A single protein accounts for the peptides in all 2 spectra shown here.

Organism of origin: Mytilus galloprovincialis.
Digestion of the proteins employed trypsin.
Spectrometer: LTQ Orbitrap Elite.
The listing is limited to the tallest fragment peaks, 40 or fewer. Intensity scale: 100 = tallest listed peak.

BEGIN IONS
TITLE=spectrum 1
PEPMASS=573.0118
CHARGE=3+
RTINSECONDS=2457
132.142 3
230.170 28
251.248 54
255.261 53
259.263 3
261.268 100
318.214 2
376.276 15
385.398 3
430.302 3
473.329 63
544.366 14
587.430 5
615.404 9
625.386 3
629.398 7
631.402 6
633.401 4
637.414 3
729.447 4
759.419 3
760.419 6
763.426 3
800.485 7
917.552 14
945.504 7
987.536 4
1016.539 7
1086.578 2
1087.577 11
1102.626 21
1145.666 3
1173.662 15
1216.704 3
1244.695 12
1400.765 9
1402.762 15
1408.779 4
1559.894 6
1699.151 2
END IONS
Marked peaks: 376.28: y_1 +K(+229.16), 473.33: y_2 +P, 544.37: y_3 +A, 615.40: y_4 +A, 729.45: y_5 +N, 800.49: y_6 +A, 587.43: b_1 +(+229.16)-K(+229.16), 917.55: b_4 +QSD, 1102.63: b_6 +AN, 1173.66: b_7 +A, 1244.70: b_8 +A, 1145.67: a_7, 1216.70: a_8, 230.17: tag ion
Top hit: (+229.16)-K(+229.16)QSDANAAPK(+229.16)
Est. probability: 0.99
Other contenders: none close

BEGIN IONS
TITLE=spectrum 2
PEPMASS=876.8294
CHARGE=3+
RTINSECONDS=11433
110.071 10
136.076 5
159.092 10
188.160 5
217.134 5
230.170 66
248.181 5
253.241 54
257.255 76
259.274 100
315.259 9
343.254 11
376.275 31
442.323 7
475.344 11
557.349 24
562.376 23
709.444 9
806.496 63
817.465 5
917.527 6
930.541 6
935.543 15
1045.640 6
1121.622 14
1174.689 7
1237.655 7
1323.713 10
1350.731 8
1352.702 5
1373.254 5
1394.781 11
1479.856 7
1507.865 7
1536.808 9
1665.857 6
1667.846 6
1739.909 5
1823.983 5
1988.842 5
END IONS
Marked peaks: 376.28: y_1 +K(+229.16), 475.34: y_2 +V, 562.38: y_3 +S, 709.44: y_4 +F, 806.50: y_5 +P, 935.54: y_6 +E, 1121.62: y_7 +W, 343.25: b_1 +(+229.16)-I, 442.32: b_2 +V, 557.35: b_3 +D, 1045.64: b_5 +MK(+229.16), 1174.69: b_6 +E, 1394.78: b_8 +YG, 1507.87: b_9 +I, 917.53: y_6-H2O, 315.26: a_1, 1479.86: a_9, 136.08: Imm-Y, 159.09: Imm-W, 230.17: tag ion
Top hit: (+229.16)-IVDMK(+229.16)EYGIWEPFSVK(+229.16)
Est. probability: 0.99
Other contenders: none close

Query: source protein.
T-complex protein 1 subunit gamma (MGAL_10B045518, A0A8B6E7D7).

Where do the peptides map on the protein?
IVDMKEYGIWEPFSVK (477-492), KQSDANAAPK (518-527).

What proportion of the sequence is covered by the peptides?
Residues covered: 26; residues in the protein: 540; coverage: 5%.